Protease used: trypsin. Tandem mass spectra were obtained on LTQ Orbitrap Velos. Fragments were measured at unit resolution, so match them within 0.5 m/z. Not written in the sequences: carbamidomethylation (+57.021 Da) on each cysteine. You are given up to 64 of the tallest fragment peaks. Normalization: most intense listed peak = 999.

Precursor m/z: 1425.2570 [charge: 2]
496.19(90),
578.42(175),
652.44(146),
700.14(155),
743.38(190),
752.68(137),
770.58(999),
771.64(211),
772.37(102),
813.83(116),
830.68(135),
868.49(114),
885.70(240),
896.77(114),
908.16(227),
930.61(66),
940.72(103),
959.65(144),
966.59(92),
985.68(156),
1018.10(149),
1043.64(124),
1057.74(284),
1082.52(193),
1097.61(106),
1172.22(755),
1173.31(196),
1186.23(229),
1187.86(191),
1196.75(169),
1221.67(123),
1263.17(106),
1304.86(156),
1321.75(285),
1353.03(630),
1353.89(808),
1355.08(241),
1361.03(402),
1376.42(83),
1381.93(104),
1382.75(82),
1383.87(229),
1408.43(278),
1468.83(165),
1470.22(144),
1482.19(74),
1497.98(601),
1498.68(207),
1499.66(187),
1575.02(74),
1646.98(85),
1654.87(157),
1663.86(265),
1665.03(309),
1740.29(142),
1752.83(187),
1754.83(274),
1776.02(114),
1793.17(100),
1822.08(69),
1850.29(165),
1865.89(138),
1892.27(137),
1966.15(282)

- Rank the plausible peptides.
  1) DYIDHVSQVEPVDGVVLVDPELVKGK 99%

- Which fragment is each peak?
  y7 (770.58), y22(2+) (1172.22), y13 (1353.03), b13 (1497.98), y16 M+1 (1665.03), b9 (1057.74), y16 (1663.86), y8 (885.70), y7 M+1 (771.64), b6 (743.38), b16 (1752.83), y11 (1196.75), b17 (1865.89), y7-H2O (752.68), y18 (1892.27), b7 (830.68), y17-NH3 (1776.02), y10 (1097.61), b8-H2O (940.72), y17 (1793.17), y16-NH3 (1646.98), a8 (930.61)

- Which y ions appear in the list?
  y7, y8, y10, y11, y13, y16, y17, y18 and y22.

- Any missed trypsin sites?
  1 skipped, after K24.